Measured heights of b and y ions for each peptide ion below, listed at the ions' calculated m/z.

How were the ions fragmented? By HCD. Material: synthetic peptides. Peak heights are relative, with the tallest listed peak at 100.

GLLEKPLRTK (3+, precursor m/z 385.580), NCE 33
peak 147.113 1 y1,
peak 171.113 8 b2,
peak 248.160 1 y2,
peak 259.176 1 y4^2+,
peak 284.197 1 b3,
peak 307.703 12 y5^2+,
peak 371.750 16 y6^2+,
peak 404.262 4 y3,
peak 436.272 4 y7^2+,
peak 492.814 11 y8^2+,
peak 517.346 6 y4,
peak 549.356 1 y9^2+,
peak 614.398 100 y5,
peak 742.493 14 y6,
peak 871.536 5 y7

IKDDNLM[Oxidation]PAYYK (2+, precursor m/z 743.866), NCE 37
peak 147.113 40 y1,
peak 242.186 12 b2,
peak 310.176 59 y2,
peak 350.187 1 b6^2+,
peak 357.213 9 b3,
peak 423.705 4 b7^2+,
peak 472.240 7 b4,
peak 473.239 31 y3,
peak 544.277 8 y4,
peak 586.283 8 b5,
peak 641.329 100 y5,
peak 687.324 7 y11^2+,
peak 699.367 7 b6,
peak 788.365 10 y6,
peak 846.403 10 b7,
peak 1014.492 2 b9,
peak 1015.492 5 y8,
peak 1130.519 2 y9,
peak 1245.546 7 y10

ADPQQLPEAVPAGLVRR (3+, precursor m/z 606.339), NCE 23
peak 175.119 1 y1,
peak 187.071 6 b2,
peak 284.124 1 b3,
peak 384.746 4 y7^2+,
peak 412.183 6 b4,
peak 469.798 2 y9^2+,
peak 534.320 1 y10^2+,
peak 540.241 10 b5,
peak 582.846 100 y11^2+,
peak 639.388 45 y12^2+,
peak 653.325 23 b6,
peak 703.417 53 y13^2+,
peak 767.447 12 y14^2+,
peak 815.973 28 y15^2+

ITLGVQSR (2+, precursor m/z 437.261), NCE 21
peak 175.119 1 y1,
peak 215.139 54 b2,
peak 245.143 1 y4^2+,
peak 262.151 3 y2,
peak 273.653 1 y5^2+,
peak 328.223 1 b3,
peak 330.195 29 y6^2+,
peak 380.719 9 y7^2+,
peak 385.245 3 b4,
peak 390.210 12 y3,
peak 484.313 2 b5,
peak 489.278 9 y4,
peak 546.299 60 y5,
peak 612.372 1 b6,
peak 659.383 100 y6,
peak 760.431 32 y7

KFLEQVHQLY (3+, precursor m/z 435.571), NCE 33
peak 182.081 100 y1,
peak 276.171 12 b2,
peak 295.165 3 y2,
peak 323.682 2 b5^2+,
peak 389.255 11 b3,
peak 441.745 46 b7^2+,
peak 505.775 51 b8^2+,
peak 518.297 7 b4,
peak 560.283 3 y4,
peak 646.356 7 b5,
peak 659.351 41 y5,
peak 745.424 32 b6,
peak 882.483 53 b7

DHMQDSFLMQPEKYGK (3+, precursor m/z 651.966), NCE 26
peak 147.113 3 y1,
peak 204.134 5 y2,
peak 253.093 29 b2,
peak 357.629 1 b6^2+,
peak 361.198 19 y6^2+,
peak 367.198 5 y3,
peak 384.134 8 b3,
peak 425.227 3 y7^2+,
peak 431.163 3 b7^2+,
peak 487.705 12 b8^2+,
peak 490.747 8 y8^2+,
peak 495.293 6 y4,
peak 512.192 3 b4,
peak 547.289 6 y9^2+,
peak 553.226 5 b9^2+,
peak 620.823 1 y10^2+,
peak 624.335 11 y5,
peak 627.219 5 b5,
peak 664.339 4 y11^2+,
peak 714.251 9 b6,
peak 721.388 100 y6,
peak 721.853 4 y12^2+,
peak 785.882 12 y13^2+,
peak 849.446 13 y7,
peak 851.402 35 y14^2+,
peak 861.320 37 b7,
peak 875.882 1 b14^2+,
peak 904.393 1 b15^2+,
peak 974.404 51 b8,
peak 980.487 22 y8,
peak 1093.571 3 y9,
peak 1105.444 14 b9,
peak 1233.503 5 b10

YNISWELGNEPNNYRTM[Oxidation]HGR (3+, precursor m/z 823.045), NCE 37
peak 175.119 13 y1,
peak 232.140 6 y2,
peak 278.114 100 b2,
peak 369.199 11 y3,
peak 387.195 2 y6^2+,
peak 391.198 10 b3,
peak 478.230 3 b4,
peak 631.296 12 y10^2+,
peak 752.839 3 y12^2+,
peak 781.350 13 y13^2+,
peak 837.892 10 y14^2+,
peak 902.413 7 y15^2+,
peak 963.457 22 b8,
peak 995.453 4 y16^2+,
peak 1038.969 8 y17^2+

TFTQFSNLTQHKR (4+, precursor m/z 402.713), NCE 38
peak 175.119 100 y1,
peak 220.640 5 y3^2+,
peak 249.123 50 b2,
peak 284.669 3 y4^2+,
peak 303.214 27 y2,
peak 335.193 22 y5^2+,
peak 350.171 10 b3,
peak 391.735 11 y6^2+,
peak 448.757 5 y7^2+,
peak 478.230 3 b4,
peak 492.273 8 y8^2+,
peak 568.331 39 y4,
peak 669.379 59 y5,
peak 680.360 2 y11^2+,
peak 782.463 12 y6,
peak 896.506 3 y7

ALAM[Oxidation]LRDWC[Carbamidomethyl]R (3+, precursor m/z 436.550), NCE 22
peak 175.119 1 y1,
peak 185.128 8 b2,
peak 256.166 1 b3,
peak 336.697 1 b6^2+,
peak 396.682 1 y5^2+,
peak 403.201 1 b4,
peak 453.224 2 y6^2+,
peak 521.229 1 y3,
peak 526.742 6 y7^2+,
peak 562.260 100 y8^2+,
peak 567.265 1 b9^2+,
peak 618.802 11 y9^2+,
peak 636.256 1 y4

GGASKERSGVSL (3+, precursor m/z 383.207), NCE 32
peak 115.050 14 b2,
peak 132.102 100 y1,
peak 186.087 20 b3,
peak 219.134 43 y2,
peak 273.119 6 b4,
peak 343.683 2 b7^2+,
peak 387.199 5 b8^2+,
peak 401.214 2 b5,
peak 415.709 28 b9^2+,
peak 465.244 18 b10^2+,
peak 508.760 18 b11^2+,
peak 773.390 4 b8,
peak 830.411 21 b9,
peak 929.480 7 b10

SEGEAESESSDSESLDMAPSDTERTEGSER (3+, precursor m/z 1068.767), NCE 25
peak 175.119 10 y1,
peak 217.082 50 b2,
peak 274.103 26 b3,
peak 403.146 37 b4,
peak 448.215 12 y4,
peak 474.183 19 b5,
peak 532.752 16 y9^2+,
peak 603.226 26 b6,
peak 633.781 9 y11^2+,
peak 682.308 100 y12^2+,
peak 690.258 11 b7,
peak 717.826 35 y13^2+,
peak 783.347 50 y14^2+,
peak 819.300 9 b8,
peak 840.860 27 y15^2+,
peak 897.402 20 y16^2+,
peak 906.332 11 b9,
peak 940.918 40 y17^2+,
peak 1005.439 17 y18^2+,
peak 1048.955 40 y19^2+,
peak 1064.497 7 y9,
peak 1106.469 17 y20^2+,
peak 1108.391 8 b11,
peak 1149.985 31 y21^2+,
peak 1193.501 72 y22^2+,
peak 1258.022 33 y23^2+,
peak 1301.538 78 y24^2+,
peak 1366.060 28 y25^2+,
peak 1401.578 26 y26^2+

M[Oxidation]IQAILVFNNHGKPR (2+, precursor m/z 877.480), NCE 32
peak 389.185 75 b3,
peak 460.222 44 b4,
peak 747.420 33 y13^2+,
peak 969.501 61 y8,
peak 1068.570 78 y9,
peak 1181.654 100 y10,
peak 1294.738 52 y11,
peak 1297.672 40 b11,
peak 1365.775 48 y12

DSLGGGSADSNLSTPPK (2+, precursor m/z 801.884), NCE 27
peak 147.113 3 y1,
peak 203.066 12 b2,
peak 244.166 10 y2,
peak 316.150 6 b3,
peak 341.218 100 y3,
peak 373.172 10 b4,
peak 430.193 5 b5,
peak 442.266 11 y4,
peak 487.215 3 b6,
peak 529.298 12 y5,
peak 558.780 2 y11^2+,
peak 574.247 4 b7,
peak 615.802 3 y13^2+,
peak 642.382 6 y6,
peak 644.312 13 y14^2+,
peak 645.284 3 b8,
peak 700.854 23 y15^2+,
peak 756.425 5 y7,
peak 760.311 3 b9,
peak 843.457 18 y8,
peak 958.484 33 y9,
peak 1029.521 33 y10,
peak 1074.470 6 b12,
peak 1116.553 21 y11,
peak 1173.575 28 y12,
peak 1230.596 34 y13,
peak 1262.550 4 b14,
peak 1287.618 67 y14,
peak 1400.702 2 y15